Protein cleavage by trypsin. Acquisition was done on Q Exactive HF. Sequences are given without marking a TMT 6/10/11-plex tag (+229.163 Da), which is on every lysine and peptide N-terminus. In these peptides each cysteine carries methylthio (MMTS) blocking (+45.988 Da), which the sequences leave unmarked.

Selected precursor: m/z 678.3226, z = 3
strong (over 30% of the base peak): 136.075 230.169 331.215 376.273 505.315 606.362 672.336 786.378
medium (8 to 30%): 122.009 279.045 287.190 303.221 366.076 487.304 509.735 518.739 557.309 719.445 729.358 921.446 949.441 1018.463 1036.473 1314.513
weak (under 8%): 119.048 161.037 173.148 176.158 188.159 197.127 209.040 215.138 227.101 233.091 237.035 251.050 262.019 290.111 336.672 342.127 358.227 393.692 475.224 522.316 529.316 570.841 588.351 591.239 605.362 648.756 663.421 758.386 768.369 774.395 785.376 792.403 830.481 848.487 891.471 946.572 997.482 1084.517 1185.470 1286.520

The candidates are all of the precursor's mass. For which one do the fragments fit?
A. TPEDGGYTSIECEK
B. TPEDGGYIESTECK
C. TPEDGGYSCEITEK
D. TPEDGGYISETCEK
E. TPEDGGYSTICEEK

C fits best. Matched fragment ions of the b and y series: 9 for A, 8 for B, 16 for C, 9 for D and 11 for E.

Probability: 99%
Ion assignments: y3 606.362, Imm-Y 136.075, y1 376.273, tag ion 230.169, b6 786.378, y2 505.315, b1 331.215, b4 672.336, b7 949.441, y4 719.445, b10 1314.513, b8-H2O 1018.463, b8 1036.473, a1 303.221, b5 729.358, b3 557.309, a7 921.446, CE internal 279.045, y2-H2O 487.304, SCE internal 366.076, SC internal 237.035, b6-H2O 768.369, SC-CO internal 209.040, IT internal 215.138, a6 758.386, y5 848.487, b9 1185.470, PED internal 342.127, y6 997.482, PE internal 227.101, CE-CO internal 251.050, y3-H2O 588.351, IT-H2O internal 197.127, a10 1286.520, a3 529.316, y7 1084.517, y5-H2O 830.481
Probable second peptide in the scan: AGPYSSVPPPSVSLSK [z=3] - b2 358.227, y4 663.421, b6 792.403, b7 891.471, y7 946.572